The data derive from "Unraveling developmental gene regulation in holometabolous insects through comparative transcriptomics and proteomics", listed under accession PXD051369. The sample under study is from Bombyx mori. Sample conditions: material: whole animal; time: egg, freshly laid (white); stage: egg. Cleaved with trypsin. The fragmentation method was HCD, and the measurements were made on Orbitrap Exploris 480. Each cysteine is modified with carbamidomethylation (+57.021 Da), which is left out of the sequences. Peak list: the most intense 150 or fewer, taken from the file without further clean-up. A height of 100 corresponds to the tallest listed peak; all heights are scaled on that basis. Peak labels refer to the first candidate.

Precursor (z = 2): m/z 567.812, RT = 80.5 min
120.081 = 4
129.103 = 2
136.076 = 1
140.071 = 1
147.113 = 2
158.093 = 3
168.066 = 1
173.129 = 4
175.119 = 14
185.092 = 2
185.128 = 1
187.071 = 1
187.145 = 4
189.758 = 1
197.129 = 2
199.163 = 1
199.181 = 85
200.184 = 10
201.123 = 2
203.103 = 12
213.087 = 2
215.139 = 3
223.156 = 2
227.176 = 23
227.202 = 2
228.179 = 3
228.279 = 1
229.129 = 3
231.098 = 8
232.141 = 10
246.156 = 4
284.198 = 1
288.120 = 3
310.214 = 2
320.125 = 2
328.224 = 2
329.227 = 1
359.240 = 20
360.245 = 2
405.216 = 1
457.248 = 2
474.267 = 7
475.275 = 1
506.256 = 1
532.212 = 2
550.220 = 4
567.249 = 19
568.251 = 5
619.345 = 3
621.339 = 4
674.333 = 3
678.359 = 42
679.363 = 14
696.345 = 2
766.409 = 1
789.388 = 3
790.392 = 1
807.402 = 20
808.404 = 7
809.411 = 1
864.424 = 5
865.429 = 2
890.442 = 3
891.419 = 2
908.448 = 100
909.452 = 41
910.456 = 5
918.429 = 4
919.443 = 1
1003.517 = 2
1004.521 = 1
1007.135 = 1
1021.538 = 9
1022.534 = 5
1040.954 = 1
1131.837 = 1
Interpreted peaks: 120.081 F immonium, 158.093 y1-NH3+, 175.119 y1+, 185.128 IA internal, 187.071 EG internal, 187.145 IT-CO internal, 197.129 IT-H2O internal, 199.181 a2+, 200.184 a2+ iso1, 203.103 TE-CO internal, 213.087 TE-H2O internal, 215.139 IT internal, 227.176 b2+, 228.179 b2+ iso1, 229.129 y2-NH3+, 231.098 TE internal, 246.156 y2+, 288.120 TEG internal, 310.214 b3-H2O+, 320.125 GFD internal, 328.224 b3+, 329.227 b3+ iso1, 359.240 y3+, 360.245 y3+ iso1, 474.267 y4+, 621.339 y5+, 678.359 y6+, 679.363 y6+ iso1, 789.388 y7-H2O+, 790.392 y7-H2O+ iso1, 807.402 y7+, 808.404 y7+ iso1, 809.411 y7+ iso2, 890.442 y8-H2O+, 891.419 y8-NH3+, 908.448 y8+, 909.452 y8+ iso1, 910.456 y8+ iso2, 1003.517 y9-H2O+, 1004.521 y9-H2O+ iso1, 1021.538 y9+, 1022.534 y9+ iso1
Potential peptides:
#1 IITEGFDIAR | 99%
Monoisotopic mass: 1133.6081 Da
Share of listed intensity explained: 84%
Bond coverage: 9 of 9
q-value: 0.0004
Organism: Bombyx mori
Observed mass: 1133.609 Da